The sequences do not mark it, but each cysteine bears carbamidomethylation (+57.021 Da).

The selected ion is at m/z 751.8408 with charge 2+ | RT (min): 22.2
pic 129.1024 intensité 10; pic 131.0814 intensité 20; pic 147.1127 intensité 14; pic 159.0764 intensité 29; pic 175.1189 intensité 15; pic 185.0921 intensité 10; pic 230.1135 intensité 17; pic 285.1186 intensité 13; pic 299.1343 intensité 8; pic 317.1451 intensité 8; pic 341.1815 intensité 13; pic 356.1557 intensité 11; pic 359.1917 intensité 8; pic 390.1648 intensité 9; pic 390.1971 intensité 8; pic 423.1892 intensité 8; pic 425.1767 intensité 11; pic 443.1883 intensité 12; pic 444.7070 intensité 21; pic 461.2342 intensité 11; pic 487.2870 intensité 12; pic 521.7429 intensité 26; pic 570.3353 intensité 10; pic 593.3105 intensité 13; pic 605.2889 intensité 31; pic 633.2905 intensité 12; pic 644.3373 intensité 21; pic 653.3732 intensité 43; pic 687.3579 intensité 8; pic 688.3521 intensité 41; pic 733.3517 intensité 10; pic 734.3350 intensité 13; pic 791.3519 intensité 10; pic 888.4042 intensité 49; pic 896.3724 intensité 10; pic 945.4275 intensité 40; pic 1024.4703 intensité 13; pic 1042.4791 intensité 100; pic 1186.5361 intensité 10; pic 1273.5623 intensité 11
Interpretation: SAASGSPGPGEGSAGGEK
ID confidence: high
Modifications: none | Cleavages seen: 12 of 17 | Observed mass: 1501.667 Da | Order not fixed by the main ion series: S1-A2, G5-S6, G12-S13, G15-E17
Peak annotations:
y1+ 147.1127
y4+ 390.1971
y5+ 461.2342
y7+ 605.2889
y8+ 734.3350
y9+ 791.3519
y10+ 888.4042
y10++ 444.7070
y11+ 945.4275
y12+ 1042.4791
y12++ 521.7429
y14+ 1186.5361
y15+ 1273.5623
b2+ 159.0764
b3+ 230.1135
b4+ 317.1451
y1-H2O+ 129.1024
y12-H2O+ 1024.4703
b4-H2O+ 299.1343
b5-H2O+ 356.1557
b6-H2O+ 443.1883
a2+ 131.0814
int(SP) 185.0921

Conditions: Origin (species): Homo sapiens. The experiment used HCD for fragmentation.